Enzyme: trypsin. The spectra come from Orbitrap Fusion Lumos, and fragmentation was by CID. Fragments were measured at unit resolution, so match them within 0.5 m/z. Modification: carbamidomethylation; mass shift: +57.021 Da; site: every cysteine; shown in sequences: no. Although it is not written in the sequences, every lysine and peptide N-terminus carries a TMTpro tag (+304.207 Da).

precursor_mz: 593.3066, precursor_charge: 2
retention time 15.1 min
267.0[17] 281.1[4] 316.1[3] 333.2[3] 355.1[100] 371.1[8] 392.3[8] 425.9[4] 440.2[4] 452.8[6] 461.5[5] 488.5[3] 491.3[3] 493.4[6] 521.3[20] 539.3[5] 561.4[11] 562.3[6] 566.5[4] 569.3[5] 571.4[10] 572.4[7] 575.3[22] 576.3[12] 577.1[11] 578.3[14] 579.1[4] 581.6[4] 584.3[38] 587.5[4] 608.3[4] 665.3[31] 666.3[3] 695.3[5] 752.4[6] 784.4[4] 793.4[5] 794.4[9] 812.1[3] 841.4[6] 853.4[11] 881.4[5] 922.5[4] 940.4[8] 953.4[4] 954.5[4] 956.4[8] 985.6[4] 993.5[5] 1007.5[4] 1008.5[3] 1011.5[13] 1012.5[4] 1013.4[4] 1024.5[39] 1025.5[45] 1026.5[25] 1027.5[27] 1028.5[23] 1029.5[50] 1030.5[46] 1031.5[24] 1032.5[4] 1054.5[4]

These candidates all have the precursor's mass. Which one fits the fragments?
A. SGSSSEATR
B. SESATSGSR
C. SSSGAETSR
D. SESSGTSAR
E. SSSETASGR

D. Match counts for b and y ions: 3 for A, 8 for B, 4 for C, 13 for D and 7 for E.

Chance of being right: 99%
Marked peaks: y3+ (333.2); y5+ (491.3); y6+ (578.3); y7+ (665.3); y8+ (794.4); b1+ (392.3); b2+ (521.3); b3+ (608.3); b4+ (695.3); b5+ (752.4); b6+ (853.4); b7+ (940.4); b8+ (1011.5); y3-NH3+ (316.1); b7-H2O+ (922.5); b8-H2O+ (993.5); a2+ (493.4); p-H2O++ (584.3); y7+ M+1 (666.3); b8+ M+1 (1012.5)